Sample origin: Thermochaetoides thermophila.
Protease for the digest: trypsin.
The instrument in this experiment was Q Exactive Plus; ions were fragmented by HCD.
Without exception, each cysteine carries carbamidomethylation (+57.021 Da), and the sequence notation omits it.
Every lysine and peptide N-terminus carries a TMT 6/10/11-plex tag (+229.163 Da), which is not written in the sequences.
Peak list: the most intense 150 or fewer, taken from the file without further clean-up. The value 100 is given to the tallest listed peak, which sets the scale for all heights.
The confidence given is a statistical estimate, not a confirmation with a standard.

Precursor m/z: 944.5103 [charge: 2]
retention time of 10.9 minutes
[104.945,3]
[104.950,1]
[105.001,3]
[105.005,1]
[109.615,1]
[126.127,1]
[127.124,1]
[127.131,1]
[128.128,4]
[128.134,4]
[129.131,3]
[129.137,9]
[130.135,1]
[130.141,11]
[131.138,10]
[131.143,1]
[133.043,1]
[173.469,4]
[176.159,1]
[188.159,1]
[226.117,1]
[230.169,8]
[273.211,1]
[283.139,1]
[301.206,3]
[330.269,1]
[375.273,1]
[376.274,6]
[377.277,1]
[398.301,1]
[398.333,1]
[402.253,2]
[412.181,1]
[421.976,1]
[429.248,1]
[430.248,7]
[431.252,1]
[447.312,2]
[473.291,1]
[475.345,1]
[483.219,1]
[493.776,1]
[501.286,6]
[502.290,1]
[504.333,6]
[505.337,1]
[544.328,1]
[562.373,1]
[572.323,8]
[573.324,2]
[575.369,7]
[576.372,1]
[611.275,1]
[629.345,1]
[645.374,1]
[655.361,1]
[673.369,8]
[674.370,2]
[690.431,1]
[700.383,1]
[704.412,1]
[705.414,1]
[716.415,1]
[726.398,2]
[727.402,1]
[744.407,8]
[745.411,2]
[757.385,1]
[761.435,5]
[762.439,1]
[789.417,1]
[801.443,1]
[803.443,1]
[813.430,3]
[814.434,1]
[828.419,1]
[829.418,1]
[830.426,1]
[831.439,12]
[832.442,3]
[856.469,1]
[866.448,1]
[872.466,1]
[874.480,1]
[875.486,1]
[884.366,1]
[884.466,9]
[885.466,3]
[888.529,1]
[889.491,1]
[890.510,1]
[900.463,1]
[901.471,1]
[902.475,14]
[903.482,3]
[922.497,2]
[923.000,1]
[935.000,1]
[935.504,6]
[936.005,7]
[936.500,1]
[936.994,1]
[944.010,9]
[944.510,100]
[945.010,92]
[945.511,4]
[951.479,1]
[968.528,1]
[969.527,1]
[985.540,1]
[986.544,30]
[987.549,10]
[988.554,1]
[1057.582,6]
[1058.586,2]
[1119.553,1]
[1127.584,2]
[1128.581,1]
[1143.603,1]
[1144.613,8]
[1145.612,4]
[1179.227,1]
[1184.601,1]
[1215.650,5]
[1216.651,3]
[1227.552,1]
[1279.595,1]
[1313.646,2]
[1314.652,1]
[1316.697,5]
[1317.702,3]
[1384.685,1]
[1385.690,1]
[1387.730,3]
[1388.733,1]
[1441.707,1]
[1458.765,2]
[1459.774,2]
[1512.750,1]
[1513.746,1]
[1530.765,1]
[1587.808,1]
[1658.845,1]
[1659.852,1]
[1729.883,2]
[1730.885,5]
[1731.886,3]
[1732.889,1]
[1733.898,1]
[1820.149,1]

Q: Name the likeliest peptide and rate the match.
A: AEAATASAPQGEAGAK
ID confidence: confident, 99%

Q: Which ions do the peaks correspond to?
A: 376.274 -> y1, 447.312 -> y2, 504.333 -> y3, 575.369 -> y4, 704.412 -> y5, 761.435 -> y6, 889.491 -> y7, 986.544 -> y8, 493.776 -> y8++, 1057.582 -> y9, 1144.613 -> y10, 1215.650 -> y11, 1316.697 -> y12, 1387.730 -> y13, 1458.765 -> y14, 1587.808 -> y15, 301.206 -> b1, 430.248 -> b2, 501.286 -> b3, 572.323 -> b4, 673.369 -> b5, 744.407 -> b6, 831.439 -> b7, 902.475 -> b8, 1127.584 -> b10, 1184.601 -> b11, 1313.646 -> b12, 1384.685 -> b13, 1441.707 -> b14, 1512.750 -> b15, 872.466 -> y7-NH3, 968.528 -> y8-H2O, 655.361 -> b5-H2O, 726.398 -> b6-H2O, 813.430 -> b7-H2O, 884.466 -> b8-H2O, 273.211 -> a1, 402.253 -> a2, 473.291 -> a3, 544.328 -> a4, 645.374 -> a5, 716.415 -> a6, 803.443 -> a7, 874.480 -> a8, 935.504 -> p-H2O++, 936.005 -> p-NH3++, 944.510 -> p++, 226.117 -> internal-PQ, 283.139 -> internal-PQG, 412.181 -> internal-PQGE, 483.219 -> internal-PQGEA, 230.169 -> tag ion, 126.127 -> reporter ion, 127.124 -> reporter ion, 127.131 -> reporter ion, 128.128 -> reporter ion, 128.134 -> reporter ion, 129.131 -> reporter ion, 129.137 -> reporter ion, 130.135 -> reporter ion, 130.141 -> reporter ion, 131.138 -> reporter ion, 131.143 -> reporter ion, 377.277 -> y1 M+1, 431.252 -> b2 M+1, 502.290 -> b3 M+1, 505.337 -> y3 M+1, 573.324 -> b4 M+1, 576.372 -> y4 M+1, 674.370 -> b5 M+1, 705.414 -> y5 M+1, 727.402 -> b6-H2O M+1, 745.411 -> b6 M+1, 762.439 -> y6 M+1, 814.434 -> b7-H2O M+1, 832.442 -> b7 M+1, 875.486 -> a8 M+1, 885.466 -> b8-H2O M+1, 903.482 -> b8 M+1, 936.500 -> p-NH3++ M+1, 936.994 -> p-NH3++ M+2, 945.010 -> p++ M+1, 945.511 -> p++ M+2, 969.527 -> y8-H2O M+1, 987.549 -> y8 M+1, 988.554 -> y8 M+2, 1058.586 -> y9 M+1, 1128.581 -> b10 M+1, 1145.612 -> y10 M+1, 1216.651 -> y11 M+1, 1314.652 -> b12 M+1, 1317.702 -> y12 M+1, 1385.690 -> b13 M+1, 1388.733 -> y13 M+1, 1459.774 -> y14 M+1, 1513.746 -> b15 M+1